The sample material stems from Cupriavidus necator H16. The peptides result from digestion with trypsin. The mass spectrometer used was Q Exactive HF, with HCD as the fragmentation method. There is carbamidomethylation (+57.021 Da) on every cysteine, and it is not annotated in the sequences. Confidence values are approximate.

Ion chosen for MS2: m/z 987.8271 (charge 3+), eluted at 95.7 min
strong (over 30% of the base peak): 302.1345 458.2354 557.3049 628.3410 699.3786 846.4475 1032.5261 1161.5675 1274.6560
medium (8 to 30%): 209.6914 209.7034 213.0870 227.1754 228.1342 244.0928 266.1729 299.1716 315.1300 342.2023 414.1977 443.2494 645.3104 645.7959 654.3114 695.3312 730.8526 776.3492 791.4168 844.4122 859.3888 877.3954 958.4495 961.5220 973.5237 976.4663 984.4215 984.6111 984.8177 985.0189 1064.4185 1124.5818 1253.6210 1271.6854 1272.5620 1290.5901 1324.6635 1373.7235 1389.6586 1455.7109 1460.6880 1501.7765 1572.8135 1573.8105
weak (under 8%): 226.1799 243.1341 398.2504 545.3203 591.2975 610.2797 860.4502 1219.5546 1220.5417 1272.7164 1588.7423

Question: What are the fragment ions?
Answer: {"302.1345": "y3 +PDA", "458.2354": "y4 +R", "557.3049": "y5 +V", "628.3410": "y6 +A", "699.3786": "y7 +A", "846.4475": "y8 +F", "1032.5261": "y9 +W", "1161.5675": "y10 +E", "1274.6560": "y11 +L", "1373.7235": "y12 +V", "1501.7765": "y13 +Q", "1572.8135": "y14 +A", "227.1754": "b2 +LL", "342.2023": "b3 +D", "443.2494": "b4 +T", "645.3104": "b6 +SD", "776.3492": "b7 +M", "877.3954": "b8 +T", "976.4663": "b9 +V", "1219.5546": "b11 +DQ", "1290.5901": "b12 +A", "1389.6586": "b13 +V", "1460.6880": "b14 +A", "1588.7423": "b15 +Q", "859.3888": "b8-H2O", "958.4495": "b9-H2O", "213.0870": "internal PD", "228.1342": "internal QV", "243.1341": "internal LE", "244.0928": "internal DQ", "299.1716": "internal QAV", "315.1300": "internal DQA", "398.2504": "internal AAVR", "414.1977": "internal VDQA", "1573.8105": "y14 13C"}

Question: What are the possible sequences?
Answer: LLDTSDMTVDQAVAQVLEWFAAVRPDA [near certain]

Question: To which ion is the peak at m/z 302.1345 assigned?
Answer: That's y3 at m/z 302.1345, in other words the last 3 residues (PDA), charge 1+.

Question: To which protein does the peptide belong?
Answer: Cytidylate kinase (cmk, Q0KDH7), residues 196 to 222.

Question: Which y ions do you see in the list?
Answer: y3, y4, y5, y6, y7, y8, y9, y10, y11, y12, y13 and y14.